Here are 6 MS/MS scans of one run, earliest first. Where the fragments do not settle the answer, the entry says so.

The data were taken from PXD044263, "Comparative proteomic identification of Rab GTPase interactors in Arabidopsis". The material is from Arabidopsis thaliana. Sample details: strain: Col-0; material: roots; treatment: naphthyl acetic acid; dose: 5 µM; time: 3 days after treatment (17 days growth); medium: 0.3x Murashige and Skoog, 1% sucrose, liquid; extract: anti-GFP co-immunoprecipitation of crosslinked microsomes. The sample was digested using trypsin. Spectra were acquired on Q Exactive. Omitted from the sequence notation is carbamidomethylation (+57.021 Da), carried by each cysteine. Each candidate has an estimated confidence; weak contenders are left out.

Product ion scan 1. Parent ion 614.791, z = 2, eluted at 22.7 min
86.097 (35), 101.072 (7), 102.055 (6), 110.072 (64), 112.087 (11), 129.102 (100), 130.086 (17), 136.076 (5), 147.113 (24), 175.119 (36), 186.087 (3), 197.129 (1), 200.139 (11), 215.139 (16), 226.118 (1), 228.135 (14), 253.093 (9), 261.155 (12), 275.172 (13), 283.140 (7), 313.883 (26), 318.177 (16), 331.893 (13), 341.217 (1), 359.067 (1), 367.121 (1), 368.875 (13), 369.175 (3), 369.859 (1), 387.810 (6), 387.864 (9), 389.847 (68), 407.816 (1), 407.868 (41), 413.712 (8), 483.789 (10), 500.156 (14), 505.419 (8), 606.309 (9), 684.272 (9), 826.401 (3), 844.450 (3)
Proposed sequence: CSHDIAQVGNK (0.90)
Modified residues: only the fixed ones | Chemical formula: C49H81N17O18S
Matched peaks: 129.102 (y1-18) | 110.072 (imm H) | 86.097 (imm L/I) | 147.113 (y1) | 130.086 (y1-17) | 318.177 (y3) | 500.156 (b4) | 261.155 (y2) | 684.272 (b6) | 101.072 (imm Q) | 844.450 (y8) | 367.121 (b3-18)

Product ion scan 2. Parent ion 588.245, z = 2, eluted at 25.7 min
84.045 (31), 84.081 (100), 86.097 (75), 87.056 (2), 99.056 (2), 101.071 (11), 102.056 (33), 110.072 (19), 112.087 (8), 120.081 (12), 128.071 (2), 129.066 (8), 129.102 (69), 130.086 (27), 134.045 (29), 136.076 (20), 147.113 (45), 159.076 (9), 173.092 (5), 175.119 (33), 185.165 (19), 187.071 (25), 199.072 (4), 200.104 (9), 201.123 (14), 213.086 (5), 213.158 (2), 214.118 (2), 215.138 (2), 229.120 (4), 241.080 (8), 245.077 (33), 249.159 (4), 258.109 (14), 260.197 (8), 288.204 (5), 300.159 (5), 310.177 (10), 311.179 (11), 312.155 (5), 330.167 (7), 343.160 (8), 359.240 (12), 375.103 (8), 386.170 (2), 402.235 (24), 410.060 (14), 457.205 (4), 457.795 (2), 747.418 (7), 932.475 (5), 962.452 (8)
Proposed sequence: unknown

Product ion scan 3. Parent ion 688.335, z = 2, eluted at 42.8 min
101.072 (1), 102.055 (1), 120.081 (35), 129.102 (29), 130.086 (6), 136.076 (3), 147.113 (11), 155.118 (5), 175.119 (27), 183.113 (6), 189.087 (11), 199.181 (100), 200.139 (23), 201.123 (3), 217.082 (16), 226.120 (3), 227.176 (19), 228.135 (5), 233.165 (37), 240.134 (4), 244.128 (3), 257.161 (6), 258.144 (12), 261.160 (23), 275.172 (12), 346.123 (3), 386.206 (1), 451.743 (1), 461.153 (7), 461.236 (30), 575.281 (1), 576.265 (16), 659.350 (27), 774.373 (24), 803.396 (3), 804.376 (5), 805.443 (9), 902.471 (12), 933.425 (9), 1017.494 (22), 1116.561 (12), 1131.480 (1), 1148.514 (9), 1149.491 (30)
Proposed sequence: none found

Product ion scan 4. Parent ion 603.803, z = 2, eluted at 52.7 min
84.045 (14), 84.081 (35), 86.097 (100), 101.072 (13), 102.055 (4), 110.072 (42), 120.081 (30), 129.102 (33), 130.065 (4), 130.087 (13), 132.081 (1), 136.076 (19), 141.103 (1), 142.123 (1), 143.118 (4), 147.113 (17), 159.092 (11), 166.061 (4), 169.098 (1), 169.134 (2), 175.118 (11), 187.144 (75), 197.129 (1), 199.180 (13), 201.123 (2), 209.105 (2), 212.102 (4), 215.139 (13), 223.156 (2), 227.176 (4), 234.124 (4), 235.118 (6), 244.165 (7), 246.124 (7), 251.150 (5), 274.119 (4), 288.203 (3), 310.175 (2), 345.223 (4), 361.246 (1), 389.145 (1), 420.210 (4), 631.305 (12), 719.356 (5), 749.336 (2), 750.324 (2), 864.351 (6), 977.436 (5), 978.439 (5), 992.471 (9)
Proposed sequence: TLSWDQDTLK (0.50); alternatively something unlisted (0.50)
Matched peaks: 86.097 (imm L/I) | 187.144 (a2) | 84.081 (imm K-17) | 129.102 (y1-18) | 147.113 (y1) | 84.045 (imm Q-17) | 101.072 (imm Q) | 130.087 (y1-17) | 215.139 (b2) | 159.092 (imm W) | 992.471 (y8) | 246.124 (int(SW-28)) | 719.356 (y6) | 274.119 (int(SW)) | 201.123 (int(LS)) | 197.129 (b2-18) | 361.246 (y3) | 389.145 (int(SWD))

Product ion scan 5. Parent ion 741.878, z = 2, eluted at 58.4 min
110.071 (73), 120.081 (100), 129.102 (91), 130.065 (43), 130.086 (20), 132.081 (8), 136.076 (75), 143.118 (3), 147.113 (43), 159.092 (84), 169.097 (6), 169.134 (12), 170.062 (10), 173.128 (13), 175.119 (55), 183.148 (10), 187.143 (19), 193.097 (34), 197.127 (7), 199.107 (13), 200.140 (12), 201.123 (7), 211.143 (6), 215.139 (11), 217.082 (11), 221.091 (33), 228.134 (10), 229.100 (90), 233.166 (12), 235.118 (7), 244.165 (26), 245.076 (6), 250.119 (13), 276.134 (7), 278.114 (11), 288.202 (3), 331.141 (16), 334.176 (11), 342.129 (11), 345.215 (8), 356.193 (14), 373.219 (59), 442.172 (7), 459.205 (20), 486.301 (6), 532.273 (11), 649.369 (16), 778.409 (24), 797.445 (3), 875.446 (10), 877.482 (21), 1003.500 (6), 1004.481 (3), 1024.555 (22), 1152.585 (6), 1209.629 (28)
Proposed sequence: not identified

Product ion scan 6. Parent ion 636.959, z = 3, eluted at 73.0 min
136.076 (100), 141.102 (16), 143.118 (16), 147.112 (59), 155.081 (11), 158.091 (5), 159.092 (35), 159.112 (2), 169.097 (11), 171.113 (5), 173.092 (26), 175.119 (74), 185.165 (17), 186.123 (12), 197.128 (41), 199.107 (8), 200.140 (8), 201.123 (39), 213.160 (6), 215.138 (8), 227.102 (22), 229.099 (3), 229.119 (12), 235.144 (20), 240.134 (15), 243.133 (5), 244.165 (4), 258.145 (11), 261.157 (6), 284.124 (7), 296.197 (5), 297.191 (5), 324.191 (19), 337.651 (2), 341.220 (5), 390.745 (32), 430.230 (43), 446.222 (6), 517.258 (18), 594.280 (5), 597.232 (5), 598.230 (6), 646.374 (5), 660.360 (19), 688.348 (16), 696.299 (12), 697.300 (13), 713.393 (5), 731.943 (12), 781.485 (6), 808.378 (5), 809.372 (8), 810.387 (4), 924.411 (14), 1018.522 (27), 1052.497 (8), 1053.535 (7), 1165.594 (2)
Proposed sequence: not identified